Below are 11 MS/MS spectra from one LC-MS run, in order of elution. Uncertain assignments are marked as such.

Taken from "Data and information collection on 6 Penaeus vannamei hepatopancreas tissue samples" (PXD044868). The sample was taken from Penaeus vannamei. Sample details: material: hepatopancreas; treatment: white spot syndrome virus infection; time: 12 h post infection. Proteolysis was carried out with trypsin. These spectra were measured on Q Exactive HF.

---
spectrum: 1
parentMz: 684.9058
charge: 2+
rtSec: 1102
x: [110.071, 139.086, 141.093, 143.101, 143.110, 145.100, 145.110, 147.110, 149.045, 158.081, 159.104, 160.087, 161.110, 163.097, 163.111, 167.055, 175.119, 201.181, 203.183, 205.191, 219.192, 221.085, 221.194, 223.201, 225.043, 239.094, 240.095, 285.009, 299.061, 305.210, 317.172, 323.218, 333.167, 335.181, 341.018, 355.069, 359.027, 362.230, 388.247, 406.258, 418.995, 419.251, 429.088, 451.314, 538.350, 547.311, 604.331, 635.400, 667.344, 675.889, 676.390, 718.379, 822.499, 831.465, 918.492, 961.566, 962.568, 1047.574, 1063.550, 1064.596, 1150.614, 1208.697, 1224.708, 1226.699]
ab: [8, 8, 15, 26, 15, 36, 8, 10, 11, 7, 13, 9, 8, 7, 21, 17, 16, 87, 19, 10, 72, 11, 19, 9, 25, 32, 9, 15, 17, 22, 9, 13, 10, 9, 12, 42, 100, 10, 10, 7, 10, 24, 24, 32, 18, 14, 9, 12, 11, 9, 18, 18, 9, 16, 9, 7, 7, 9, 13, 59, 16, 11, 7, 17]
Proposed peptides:
  [iTRAQ8plex]-NQGNISK[iTRAQ8plex] (likely)
Assigned peaks:
451.314 y1+
419.251 b1+
305.210 tag ion
538.350 y2+
676.390 prec-NH3++
718.379 b4+
831.465 b5+
547.311 b2+
822.499 y5+
918.492 b6+
675.889 prec-H2O++
604.331 b3+

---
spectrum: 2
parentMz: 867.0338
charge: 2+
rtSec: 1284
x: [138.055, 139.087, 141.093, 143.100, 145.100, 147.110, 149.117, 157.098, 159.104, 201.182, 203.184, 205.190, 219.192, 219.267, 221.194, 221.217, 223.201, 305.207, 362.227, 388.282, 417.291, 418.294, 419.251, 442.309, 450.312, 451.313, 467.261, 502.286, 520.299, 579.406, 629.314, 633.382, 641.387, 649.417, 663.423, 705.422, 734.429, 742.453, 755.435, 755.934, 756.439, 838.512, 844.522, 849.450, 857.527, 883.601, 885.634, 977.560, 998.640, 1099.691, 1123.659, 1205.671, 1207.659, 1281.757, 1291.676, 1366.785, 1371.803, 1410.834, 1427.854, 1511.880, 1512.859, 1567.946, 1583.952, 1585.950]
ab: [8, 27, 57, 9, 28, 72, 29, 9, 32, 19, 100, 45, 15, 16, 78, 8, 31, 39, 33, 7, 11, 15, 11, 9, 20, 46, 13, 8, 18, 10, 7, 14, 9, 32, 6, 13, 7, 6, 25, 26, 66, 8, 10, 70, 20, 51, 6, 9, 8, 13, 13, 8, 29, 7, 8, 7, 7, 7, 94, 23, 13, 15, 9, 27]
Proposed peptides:
  [iTRAQ8plex]-GGTITDK[iTRAQ8plex]K[iTRAQ8plex] selected as M+1 (confident)
Bond coverage: 7 of 7; Taxon: Penaeus vannamei
Assigned peaks:
849.450 b6+
883.601 y2+
451.313 y1+
362.227 b1+
857.527 prec-H2O++
520.299 b3+
633.382 b4+
1099.691 y4+
419.251 b2+
641.387 b7++
998.640 y3+
502.286 b3-H2O+
734.429 b5+
1281.757 b7+

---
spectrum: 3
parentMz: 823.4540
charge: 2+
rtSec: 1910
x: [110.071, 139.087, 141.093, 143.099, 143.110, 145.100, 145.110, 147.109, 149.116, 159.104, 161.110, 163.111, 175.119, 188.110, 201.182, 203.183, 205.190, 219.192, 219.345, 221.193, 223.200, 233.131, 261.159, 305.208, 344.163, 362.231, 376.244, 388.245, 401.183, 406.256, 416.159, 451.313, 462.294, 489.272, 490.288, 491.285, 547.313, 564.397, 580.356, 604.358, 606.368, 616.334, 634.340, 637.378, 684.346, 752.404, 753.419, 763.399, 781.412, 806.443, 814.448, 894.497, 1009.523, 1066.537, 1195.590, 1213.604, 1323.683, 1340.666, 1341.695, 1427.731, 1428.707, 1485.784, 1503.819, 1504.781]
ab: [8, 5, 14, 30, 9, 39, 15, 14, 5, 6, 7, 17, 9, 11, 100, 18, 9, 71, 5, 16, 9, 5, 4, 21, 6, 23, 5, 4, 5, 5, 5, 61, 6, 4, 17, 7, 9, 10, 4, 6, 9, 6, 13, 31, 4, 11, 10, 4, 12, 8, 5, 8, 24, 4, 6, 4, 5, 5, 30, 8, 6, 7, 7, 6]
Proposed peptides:
  [iTRAQ8plex]-GQGSFLN[Deamidated]GEK[iTRAQ8plex] (confident)
Bond coverage: 9 of 9; Taxon: Penaeus vannamei
Assigned peaks:
451.313 y1+
637.378 y3+
1009.523 b7+
362.231 b1+
305.208 tag ion
490.288 b2+
634.340 b4+
781.412 b5+
752.404 y4+
753.419 a5+
547.313 b3+
894.497 b6+
1195.590 b9+
616.334 b4-H2O+
462.294 a2+
814.448 prec-H2O++
763.399 b5-H2O+
1066.537 b8+
580.356 y2+

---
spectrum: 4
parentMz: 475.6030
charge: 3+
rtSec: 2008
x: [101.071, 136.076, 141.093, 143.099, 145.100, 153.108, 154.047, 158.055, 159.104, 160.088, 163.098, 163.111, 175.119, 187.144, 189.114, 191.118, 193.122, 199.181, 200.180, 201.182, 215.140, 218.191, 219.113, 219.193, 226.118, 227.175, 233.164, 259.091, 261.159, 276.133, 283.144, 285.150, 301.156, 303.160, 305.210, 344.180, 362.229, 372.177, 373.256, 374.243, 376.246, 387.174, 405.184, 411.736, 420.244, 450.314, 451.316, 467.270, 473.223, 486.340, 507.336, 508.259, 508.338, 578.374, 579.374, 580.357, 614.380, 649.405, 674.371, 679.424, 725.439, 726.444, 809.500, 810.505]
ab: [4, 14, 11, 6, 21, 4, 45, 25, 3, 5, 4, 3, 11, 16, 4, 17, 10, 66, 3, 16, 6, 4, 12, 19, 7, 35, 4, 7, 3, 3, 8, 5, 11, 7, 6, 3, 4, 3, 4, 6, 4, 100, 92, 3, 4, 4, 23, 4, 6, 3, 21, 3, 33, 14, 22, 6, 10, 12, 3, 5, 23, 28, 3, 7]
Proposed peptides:
  TLEEIPQYK[iTRAQ8plex] (likely)
Assigned peaks:
451.316 y1+
187.144 a2+
136.076 imm Y
614.380 y2+
215.140 b2+
473.223 b4+
305.210 tag ion
420.244 y4++
101.071 imm Q
411.736 y4-NH3++
344.180 b3+

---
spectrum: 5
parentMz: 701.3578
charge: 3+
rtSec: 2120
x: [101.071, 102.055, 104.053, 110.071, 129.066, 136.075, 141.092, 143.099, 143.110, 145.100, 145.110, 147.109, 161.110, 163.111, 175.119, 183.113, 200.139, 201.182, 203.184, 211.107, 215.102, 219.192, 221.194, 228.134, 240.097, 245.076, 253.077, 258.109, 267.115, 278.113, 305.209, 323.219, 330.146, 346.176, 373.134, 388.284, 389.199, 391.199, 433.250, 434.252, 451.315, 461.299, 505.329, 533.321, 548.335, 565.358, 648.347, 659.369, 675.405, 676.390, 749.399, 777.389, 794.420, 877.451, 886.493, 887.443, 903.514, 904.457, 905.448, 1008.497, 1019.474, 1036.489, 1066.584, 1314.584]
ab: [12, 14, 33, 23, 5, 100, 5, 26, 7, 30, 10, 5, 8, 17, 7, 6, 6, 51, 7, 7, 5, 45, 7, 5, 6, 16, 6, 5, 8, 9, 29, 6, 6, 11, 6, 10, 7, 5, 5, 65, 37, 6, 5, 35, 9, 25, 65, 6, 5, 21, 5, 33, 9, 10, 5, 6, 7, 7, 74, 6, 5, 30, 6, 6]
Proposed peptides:
  [iTRAQ8plex]-EVDEQMYNIQ[Ammonia-loss]NK[iTRAQ8plex] (possible)
  [iTRAQ8plex]-EVDEQMYN[Ammonia-loss]IQNK[iTRAQ8plex] (unlikely)
Assigned peaks (first sequence):
136.075 imm Y
905.448 b5+
648.347 b3+
434.252 b1+
451.315 y1+
533.321 b2+
777.389 b4+
104.053 imm M
1036.489 b6+
305.209 tag ion
565.358 y2+
676.390 y3+
245.076 internal DE
102.055 imm E
101.071 imm Q
877.451 a5+
548.335 y2-NH3+
278.113 internal YN
903.514 y5+
887.443 b5-H2O+
373.134 internal DEQ
1066.584 y6+
200.139 internal NI-CO
659.369 y3-NH3+
1008.497 a6+
240.097 internal EQ-H2O
215.102 internal VD
749.399 a4+
505.329 a2+
886.493 y5-NH3+
258.109 internal EQ
228.134 internal NI

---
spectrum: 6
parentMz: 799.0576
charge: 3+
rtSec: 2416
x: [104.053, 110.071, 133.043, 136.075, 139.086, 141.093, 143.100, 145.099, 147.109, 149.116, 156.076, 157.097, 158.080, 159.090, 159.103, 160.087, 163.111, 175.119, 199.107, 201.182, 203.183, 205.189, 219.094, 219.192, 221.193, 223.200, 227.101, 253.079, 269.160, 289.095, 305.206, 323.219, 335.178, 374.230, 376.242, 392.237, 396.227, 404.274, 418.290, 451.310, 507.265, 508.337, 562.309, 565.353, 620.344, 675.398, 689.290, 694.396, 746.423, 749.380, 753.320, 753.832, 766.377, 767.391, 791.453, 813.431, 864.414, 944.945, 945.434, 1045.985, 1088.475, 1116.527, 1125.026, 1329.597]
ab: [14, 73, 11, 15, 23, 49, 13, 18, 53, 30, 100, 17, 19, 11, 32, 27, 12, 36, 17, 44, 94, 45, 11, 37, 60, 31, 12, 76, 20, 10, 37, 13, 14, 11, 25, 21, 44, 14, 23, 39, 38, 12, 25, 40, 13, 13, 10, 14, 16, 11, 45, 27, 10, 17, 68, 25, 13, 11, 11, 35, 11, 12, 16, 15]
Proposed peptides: not identified

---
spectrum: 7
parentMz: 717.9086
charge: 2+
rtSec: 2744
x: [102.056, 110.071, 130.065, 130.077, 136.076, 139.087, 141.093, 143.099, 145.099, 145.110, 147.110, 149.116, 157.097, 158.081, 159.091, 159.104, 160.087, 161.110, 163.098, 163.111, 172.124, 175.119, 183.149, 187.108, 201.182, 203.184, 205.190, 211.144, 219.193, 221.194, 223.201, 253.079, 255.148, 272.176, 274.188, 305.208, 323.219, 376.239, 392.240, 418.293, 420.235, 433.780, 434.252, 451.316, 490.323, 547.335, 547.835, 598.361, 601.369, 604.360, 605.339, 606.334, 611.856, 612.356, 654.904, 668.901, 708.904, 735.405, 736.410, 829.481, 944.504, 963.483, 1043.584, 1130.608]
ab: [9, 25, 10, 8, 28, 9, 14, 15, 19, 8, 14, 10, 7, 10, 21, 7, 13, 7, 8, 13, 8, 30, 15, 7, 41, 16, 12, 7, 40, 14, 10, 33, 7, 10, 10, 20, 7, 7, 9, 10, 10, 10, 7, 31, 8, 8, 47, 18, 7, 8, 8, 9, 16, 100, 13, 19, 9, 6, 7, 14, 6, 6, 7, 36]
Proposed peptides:
  [iTRAQ8plex]-SVDVEELIAR (likely)
Assigned peaks:
175.119 y1+
829.481 y7+
392.240 b1+
102.056 imm E
708.904 prec-H2O++
606.334 b3+
1043.584 y9+
601.369 y5+
963.483 b6+
944.504 y8+

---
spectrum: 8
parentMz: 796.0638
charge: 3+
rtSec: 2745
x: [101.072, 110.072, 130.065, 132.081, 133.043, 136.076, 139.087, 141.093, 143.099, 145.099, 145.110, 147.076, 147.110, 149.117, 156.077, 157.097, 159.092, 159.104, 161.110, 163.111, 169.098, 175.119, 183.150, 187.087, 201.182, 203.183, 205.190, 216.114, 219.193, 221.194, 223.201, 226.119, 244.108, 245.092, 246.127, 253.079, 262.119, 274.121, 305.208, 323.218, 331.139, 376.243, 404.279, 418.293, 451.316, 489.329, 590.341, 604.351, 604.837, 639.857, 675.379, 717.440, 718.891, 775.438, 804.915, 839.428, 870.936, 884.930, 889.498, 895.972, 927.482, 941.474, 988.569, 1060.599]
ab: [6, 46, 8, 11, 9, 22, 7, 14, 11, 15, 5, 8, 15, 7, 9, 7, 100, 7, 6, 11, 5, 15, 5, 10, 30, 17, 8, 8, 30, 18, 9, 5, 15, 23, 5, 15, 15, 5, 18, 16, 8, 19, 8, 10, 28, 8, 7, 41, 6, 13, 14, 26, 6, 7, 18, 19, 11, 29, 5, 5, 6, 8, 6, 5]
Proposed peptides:
  [iTRAQ8plex]-AIDIPAQGHAASGDC[Carbamidomethyl]IVSGWG (confident)
Bond coverage: 11 of 20
Assigned peaks:
159.092 imm W
110.072 imm H
604.351 b3+
884.930 b15++
717.440 b4+
376.243 b1+
804.915 b14++
262.119 y2+
244.108 y2-H2O+
675.379 b11++
639.857 b10++
133.043 imm C(cam)
941.474 b16++
489.329 b2+
331.139 internal SGW
101.072 imm Q
718.891 b12++

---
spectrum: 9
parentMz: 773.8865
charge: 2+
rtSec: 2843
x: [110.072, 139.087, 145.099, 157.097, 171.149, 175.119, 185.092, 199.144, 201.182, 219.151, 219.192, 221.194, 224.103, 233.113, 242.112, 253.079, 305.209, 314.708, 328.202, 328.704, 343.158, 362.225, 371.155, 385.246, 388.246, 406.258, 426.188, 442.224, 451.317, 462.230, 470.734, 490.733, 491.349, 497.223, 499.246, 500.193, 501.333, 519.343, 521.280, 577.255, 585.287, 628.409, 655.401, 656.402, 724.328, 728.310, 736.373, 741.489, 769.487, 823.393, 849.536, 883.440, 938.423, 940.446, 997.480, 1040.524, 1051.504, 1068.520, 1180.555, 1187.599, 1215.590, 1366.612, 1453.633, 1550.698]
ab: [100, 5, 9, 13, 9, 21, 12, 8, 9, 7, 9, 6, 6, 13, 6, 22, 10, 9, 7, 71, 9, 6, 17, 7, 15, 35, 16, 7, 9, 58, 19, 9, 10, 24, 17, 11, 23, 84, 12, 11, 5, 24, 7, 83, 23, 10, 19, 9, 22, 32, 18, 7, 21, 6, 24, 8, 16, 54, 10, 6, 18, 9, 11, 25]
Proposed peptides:
  [iTRAQ8plex]-TDTNFGGAFVVD (confident)
Bond coverage: 8 of 11; Taxon: Penaeus vannamei
Assigned peaks:
1068.520 b8+
406.258 b1+
997.480 b7+
736.373 b4+
1215.590 b9+
1051.504 b8-NH3+
233.113 y2+
521.280 b2+
305.209 tag ion
1040.524 a8+
883.440 b5+
1187.599 a9+

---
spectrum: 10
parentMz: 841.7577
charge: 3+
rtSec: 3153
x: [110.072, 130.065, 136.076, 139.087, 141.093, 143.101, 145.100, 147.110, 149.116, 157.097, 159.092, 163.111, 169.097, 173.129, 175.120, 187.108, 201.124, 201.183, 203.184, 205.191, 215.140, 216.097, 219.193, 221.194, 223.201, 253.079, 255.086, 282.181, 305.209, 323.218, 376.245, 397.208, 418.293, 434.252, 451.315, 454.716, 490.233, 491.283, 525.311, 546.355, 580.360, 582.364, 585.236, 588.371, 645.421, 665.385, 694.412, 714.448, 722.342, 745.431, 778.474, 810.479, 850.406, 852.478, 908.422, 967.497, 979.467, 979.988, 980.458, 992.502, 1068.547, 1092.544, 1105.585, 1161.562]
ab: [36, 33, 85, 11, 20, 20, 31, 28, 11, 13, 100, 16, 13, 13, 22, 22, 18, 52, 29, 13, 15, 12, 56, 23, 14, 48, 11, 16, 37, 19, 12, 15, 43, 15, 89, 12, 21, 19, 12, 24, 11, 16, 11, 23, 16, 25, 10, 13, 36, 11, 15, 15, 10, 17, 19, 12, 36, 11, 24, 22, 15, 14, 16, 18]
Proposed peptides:
  [iTRAQ8plex]-ADAC[Carbamidomethyl]WALSYLTDGTNEK[iTRAQ8plex] (confident)
Bond coverage: 12 of 16
Assigned peaks:
159.092 imm W
451.315 y1+
136.076 imm Y
979.467 b6+
722.342 b4+
908.422 b5+
491.283 b2+
1161.562 b8-H2O+
852.478 y5+
1068.547 y7+
1092.544 b7+
376.245 b1+
967.497 y6+
580.360 y2+
694.412 y3+

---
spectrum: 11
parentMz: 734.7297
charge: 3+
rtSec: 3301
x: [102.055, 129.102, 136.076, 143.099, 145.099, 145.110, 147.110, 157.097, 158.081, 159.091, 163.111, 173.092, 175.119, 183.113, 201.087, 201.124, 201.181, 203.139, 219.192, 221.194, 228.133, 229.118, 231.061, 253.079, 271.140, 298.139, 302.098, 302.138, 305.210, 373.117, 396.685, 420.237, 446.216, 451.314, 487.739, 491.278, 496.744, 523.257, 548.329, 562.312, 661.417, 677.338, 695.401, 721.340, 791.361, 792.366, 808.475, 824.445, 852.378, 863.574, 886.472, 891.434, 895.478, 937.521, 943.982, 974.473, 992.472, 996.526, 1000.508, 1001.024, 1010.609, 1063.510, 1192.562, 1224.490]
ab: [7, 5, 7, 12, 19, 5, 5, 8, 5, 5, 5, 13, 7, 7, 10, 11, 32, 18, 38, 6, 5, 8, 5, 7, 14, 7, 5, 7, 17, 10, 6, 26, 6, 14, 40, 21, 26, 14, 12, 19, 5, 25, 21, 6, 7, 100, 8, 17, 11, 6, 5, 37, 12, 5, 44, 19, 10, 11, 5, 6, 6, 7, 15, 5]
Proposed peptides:
  [iTRAQ8plex]-DAADDVTAEFK[iTRAQ8plex]DLLA (confident)
Bond coverage: 12 of 14; Taxon: Penaeus vannamei
Assigned peaks:
792.366 b5+
943.982 b12++
891.434 b6+
420.237 b1+
677.338 b4+
491.278 b2+
695.401 internal FK[iTRAQ8plex]D
974.473 b7-H2O+
562.312 b3+
203.139 y2+
824.445 internal EFK[iTRAQ8plex]D
305.210 tag ion
1192.562 b9+
173.092 internal TA
548.329 internal K[iTRAQ8plex]D
201.124 internal VT
201.087 internal AE
992.472 b7+
229.118 internal DL
183.113 internal VT-H2O
1063.510 b8+
102.055 imm E
1010.609 y6+
1000.508 b13++
886.472 b11++
302.098 internal ADD
231.061 internal DD
661.417 internal K[iTRAQ8plex]DL